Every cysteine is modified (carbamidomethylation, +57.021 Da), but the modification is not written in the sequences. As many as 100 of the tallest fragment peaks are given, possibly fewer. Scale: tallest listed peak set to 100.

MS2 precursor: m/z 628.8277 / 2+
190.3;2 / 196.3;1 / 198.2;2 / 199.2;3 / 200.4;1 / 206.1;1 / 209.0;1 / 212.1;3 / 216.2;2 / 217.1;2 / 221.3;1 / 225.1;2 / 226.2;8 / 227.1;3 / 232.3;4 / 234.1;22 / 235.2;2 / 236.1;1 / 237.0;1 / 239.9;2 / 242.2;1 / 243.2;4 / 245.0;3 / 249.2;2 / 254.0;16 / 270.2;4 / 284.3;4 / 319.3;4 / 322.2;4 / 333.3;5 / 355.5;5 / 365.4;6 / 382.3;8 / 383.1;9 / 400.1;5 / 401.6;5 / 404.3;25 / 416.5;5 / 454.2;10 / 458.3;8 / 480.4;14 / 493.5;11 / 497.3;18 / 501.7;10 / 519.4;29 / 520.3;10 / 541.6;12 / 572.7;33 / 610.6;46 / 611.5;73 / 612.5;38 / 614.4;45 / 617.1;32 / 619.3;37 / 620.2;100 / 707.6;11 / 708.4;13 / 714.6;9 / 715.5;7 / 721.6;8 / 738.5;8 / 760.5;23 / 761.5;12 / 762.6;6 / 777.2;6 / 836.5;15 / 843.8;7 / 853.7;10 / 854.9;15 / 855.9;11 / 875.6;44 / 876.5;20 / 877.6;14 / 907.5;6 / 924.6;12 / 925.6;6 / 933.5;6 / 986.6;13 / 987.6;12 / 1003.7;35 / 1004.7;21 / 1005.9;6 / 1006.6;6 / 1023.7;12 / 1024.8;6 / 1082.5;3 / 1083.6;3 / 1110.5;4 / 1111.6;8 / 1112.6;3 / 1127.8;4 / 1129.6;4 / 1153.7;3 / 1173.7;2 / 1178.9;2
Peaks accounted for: [(234.1, "y(2) +SK"), (333.3, "y(3) +V"), (404.3, "y(4) +A"), (519.4, "y(5) +D"), (760.5, "y(7) +QL"), (875.6, "y(8) +D"), (1003.7, "y(9) +Q"), (254.0, "b(2) +(+26)-LN"), (382.3, "b(3) +Q"), (497.3, "b(4) +D"), (738.5, "b(6) +QL"), (853.7, "b(7) +D"), (924.6, "b(8) +A"), (1023.7, "b(9) +V"), (1110.5, "b(10) +S"), (986.6, "y(9)-NH3"), (493.5, "y(9)-H2O++"), (365.4, "b(3)-NH3"), (480.4, "b(4)-NH3"), (836.5, "b(7)-NH3"), (907.5, "b(8)-NH3"), (1006.6, "b(9)-NH3"), (226.2, "a(2)"), (620.2, "precursor-H2O++"), (520.3, "y(5) iso1"), (761.5, "y(7) iso1"), (876.5, "y(8) iso1"), (925.6, "b(8) iso1"), (1004.7, "y(9) iso1"), (1024.8, "b(9) iso1")]
Proposed peptide: (+26)-LNQDQLDAVSK (confidence 40%)

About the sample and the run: Sample: Homo sapiens. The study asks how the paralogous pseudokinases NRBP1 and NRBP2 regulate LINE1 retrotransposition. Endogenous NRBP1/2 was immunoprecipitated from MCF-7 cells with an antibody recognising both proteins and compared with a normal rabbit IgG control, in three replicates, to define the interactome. Sample conditions: strain: MCF-7; material: cells; extract: immunoprecipitate, in-gel trypsin digest. Proteolysis was carried out with trypsin. Fragments were measured at unit resolution, so match them within 0.5 m/z.